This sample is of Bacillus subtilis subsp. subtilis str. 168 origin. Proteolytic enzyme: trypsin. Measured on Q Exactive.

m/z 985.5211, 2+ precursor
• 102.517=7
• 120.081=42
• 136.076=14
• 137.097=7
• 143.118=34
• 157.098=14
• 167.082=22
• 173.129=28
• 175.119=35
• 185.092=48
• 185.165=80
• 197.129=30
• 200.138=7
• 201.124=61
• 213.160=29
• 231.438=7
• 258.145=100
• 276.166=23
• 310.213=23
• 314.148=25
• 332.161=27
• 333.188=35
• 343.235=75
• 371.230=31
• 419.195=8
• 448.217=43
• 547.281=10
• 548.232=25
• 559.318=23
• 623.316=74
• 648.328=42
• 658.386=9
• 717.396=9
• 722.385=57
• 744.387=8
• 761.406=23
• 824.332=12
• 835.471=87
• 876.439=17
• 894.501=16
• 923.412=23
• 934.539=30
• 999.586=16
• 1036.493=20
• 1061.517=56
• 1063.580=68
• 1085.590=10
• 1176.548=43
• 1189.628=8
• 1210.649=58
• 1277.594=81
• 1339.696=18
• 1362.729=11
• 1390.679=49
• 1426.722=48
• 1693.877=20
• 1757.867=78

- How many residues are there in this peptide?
  17 amino acid residues.

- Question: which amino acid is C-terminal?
  Arginine, i.e. R.

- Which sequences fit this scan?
  IVPSFSEFEVLVSM[Oxidation]LTR, probability 99%

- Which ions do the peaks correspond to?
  {"F immonium": 120.081, "int. PS-CO": 157.098, "int. PS-H2O": 167.082, "y1": 175.119, "int. PS": 185.092, "a2": 185.165, "int. VP": 197.129, "b2": 213.160, "y2": 276.166, "b3": 310.213, "int. PSF-H2O": 314.148, "int. PSF": 332.161, "int. PSFS": 419.195, "int. PSFSE": 548.232, "y5-CH4SO": 559.318, "y5": 623.316, "y6-CH4SO": 658.386, "y6": 722.385, "y7": 835.471, "y8": 934.539, "y9-CH4SO": 999.586, "b9": 1036.493, "y9": 1063.580, "y10": 1210.649, "y11": 1339.696, "y12-CH4SO": 1362.729, "y12": 1426.722, "y15-CH4SO": 1693.877, "y15": 1757.867}

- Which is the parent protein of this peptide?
  Lactate utilization protein B (lutB, O07021), residues 245 to 261.